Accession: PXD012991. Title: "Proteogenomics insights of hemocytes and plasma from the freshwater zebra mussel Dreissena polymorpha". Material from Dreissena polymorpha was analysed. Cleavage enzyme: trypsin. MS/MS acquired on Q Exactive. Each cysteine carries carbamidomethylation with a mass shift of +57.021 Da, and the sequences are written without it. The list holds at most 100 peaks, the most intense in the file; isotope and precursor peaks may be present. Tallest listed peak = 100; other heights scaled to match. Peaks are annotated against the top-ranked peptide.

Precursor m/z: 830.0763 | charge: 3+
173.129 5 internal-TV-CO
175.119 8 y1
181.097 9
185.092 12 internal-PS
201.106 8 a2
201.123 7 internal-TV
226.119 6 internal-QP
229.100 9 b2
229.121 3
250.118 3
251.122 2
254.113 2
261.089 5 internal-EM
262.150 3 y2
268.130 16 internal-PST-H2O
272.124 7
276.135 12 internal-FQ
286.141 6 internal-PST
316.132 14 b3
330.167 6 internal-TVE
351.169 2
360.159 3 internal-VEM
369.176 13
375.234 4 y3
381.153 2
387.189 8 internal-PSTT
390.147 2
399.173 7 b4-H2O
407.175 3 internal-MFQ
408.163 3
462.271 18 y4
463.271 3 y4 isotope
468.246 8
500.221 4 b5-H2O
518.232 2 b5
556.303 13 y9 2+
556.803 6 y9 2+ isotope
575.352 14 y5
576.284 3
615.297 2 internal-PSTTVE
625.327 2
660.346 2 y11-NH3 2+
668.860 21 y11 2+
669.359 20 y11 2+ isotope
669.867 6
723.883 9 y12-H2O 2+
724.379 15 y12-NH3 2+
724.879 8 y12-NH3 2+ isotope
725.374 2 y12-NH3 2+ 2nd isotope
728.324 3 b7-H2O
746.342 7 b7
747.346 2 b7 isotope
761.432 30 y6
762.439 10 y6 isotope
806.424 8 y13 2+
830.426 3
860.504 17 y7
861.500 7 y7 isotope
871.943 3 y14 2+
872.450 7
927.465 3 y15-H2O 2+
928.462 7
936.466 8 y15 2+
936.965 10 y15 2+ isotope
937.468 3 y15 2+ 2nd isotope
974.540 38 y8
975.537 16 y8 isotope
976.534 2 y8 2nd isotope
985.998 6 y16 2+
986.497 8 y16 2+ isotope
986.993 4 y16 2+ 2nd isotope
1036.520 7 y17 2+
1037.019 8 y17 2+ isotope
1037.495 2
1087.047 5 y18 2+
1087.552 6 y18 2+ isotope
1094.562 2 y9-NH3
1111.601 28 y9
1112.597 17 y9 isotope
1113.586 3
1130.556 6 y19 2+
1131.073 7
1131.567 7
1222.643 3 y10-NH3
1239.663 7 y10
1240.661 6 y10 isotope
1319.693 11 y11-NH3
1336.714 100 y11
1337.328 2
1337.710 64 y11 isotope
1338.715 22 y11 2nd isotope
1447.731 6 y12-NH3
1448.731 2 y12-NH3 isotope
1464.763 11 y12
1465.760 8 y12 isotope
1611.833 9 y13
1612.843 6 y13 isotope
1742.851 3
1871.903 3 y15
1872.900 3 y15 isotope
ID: MPSTTVEMFQPQHNVWLSLSR [99%]
Modified residues: none
Formula: C110H170N30O32S2
Monoisotopic mass: 2487.2039 Da
Error: +1.3 ppm
Explained intensity: 88%
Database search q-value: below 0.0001
Source protein: Uncharacterized protein (DPMN_131114, A0A9D4H414)
Protein's organism: Dreissena polymorpha